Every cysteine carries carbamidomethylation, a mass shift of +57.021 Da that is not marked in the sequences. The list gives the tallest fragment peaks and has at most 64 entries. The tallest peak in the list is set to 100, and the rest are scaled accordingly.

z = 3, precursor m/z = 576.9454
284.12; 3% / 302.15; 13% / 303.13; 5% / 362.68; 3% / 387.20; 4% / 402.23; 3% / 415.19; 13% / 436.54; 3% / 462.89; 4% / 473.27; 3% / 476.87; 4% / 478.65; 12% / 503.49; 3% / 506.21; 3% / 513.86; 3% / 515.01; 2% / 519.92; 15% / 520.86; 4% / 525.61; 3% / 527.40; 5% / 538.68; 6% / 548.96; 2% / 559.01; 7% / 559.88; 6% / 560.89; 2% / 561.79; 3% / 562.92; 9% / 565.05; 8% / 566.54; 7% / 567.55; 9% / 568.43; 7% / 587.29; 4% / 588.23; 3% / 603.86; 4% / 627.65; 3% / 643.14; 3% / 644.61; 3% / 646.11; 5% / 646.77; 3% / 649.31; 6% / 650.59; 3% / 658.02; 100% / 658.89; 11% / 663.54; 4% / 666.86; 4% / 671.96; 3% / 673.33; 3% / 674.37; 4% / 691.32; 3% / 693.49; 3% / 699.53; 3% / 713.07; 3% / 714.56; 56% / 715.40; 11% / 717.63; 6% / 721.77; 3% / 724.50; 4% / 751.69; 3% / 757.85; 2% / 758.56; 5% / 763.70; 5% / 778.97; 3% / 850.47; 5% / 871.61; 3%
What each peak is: [(587.29, "y(4)"), (724.50, "y(5) +H"), (658.02, "y(10)(2+)"), (714.56, "y(11)(2+) +I"), (302.15, "b(3) +DGE"), (415.19, "b(4) +I"), (691.32, "b(6) +YL"), (567.55, "y(9)-H2O(2+)"), (562.92, "b(10)-H2O(2+)"), (519.92, "y(8)(2+) or y(12)(3+)")]
Best candidate: DGEIYLNSLHPEWR
Match probability: 99%
Modifications: none
Chemical formula: C78H113N21O24
Precursor mass error: -7.1 ppm
Share of listed intensity explained: 50%
Protein match: Glycosyl transferase CAP10 domain-containing protein (CHLRE_11g467666v5, A0A2K3D7M0)
Protein's organism: Chlamydomonas reinhardtii
Neutral mass: 1727.814 Da
Residues the ladder does not order: D1-E3, Y5-L6, N7-L9, P11-R14

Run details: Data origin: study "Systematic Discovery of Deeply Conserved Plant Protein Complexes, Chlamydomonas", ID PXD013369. organism=Chlamydomonas reinhardtii. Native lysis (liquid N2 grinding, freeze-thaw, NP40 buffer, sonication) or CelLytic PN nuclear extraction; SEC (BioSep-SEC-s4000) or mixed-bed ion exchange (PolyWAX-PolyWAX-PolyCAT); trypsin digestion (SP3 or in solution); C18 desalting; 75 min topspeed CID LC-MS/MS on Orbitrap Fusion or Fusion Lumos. Sample conditions: run type: fraction series; strain: UTEX 2337 (cell wall-less); material: whole cells; extract: nuclear extract (CelLytic PN kit); method: size exclusion fractionation (BioSep-SEC-s4000), Orbitrap Fusion; fraction: 34. Proteolysis was carried out with trypsin. MS2 resolution: low (0.5 m/z tolerance).